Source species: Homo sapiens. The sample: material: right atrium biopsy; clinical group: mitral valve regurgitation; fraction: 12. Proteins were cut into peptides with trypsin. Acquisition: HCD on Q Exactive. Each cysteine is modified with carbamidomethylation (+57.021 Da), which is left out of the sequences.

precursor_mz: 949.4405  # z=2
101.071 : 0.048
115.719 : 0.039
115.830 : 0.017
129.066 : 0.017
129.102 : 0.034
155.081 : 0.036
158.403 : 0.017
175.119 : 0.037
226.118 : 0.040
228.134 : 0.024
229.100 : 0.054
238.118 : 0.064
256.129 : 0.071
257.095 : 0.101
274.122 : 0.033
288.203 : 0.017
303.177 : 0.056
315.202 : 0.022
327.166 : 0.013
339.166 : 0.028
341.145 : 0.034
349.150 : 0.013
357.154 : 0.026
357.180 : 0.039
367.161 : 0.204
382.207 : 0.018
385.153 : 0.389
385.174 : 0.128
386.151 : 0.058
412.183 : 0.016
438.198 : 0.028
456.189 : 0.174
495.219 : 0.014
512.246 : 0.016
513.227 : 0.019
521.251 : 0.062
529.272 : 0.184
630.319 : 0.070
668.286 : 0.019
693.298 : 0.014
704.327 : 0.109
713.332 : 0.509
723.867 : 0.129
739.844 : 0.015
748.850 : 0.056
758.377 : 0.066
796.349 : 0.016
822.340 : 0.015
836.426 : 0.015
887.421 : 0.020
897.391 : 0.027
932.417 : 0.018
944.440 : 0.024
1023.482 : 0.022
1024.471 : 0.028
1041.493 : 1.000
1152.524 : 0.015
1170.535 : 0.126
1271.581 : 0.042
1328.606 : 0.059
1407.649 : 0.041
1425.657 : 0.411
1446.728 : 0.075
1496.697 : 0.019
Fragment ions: imm Q = 101.071, internal GA = 129.066, internal PG = 155.081, y1 = 175.119, internal APG = 226.118, internal PGT-H2O = 238.118, internal PGT = 256.129, b2 = 274.122, y3 = 303.177, internal QTP = 327.166, b3-NH3 = 385.153, internal PGTE = 385.174, internal PGEQ = 412.183, b4-NH3 = 456.189, y5-NH3 = 512.246, internal PGEQT = 513.227, y10++ = 521.251, y5 = 529.272, y6 = 630.319, y14-H2O++ = 704.327, y14++ = 713.332, y15-H2O++ = 739.844, y15++ = 748.850, y7 = 758.377, y8 = 887.421, y9 = 944.440, y10-H2O = 1023.482, y10-NH3 = 1024.471, y10 = 1041.493, y11-H2O = 1152.524, y11 = 1170.535, y12 = 1271.581, y13 = 1328.606, y14-H2O = 1407.649, y14 = 1425.657, y15 = 1496.697
Likeliest peptide: CLQAPGTEPGEQTPEGAR
Confidence: 99%
Close rivals: nothing close
Modifications: only the fixed ones; Molecular formula: C77H124N24O30S; Theoretical neutral mass: 1896.8636 Da; Bond coverage: 14 of 17; Source protein: Myosin light chain kinase 3 (MYLK3, Q32MK0); Protein positions: 381-398; Organism: Homo sapiens; Order not shown by the fragments: C1-L2, P14-E15, G16-A17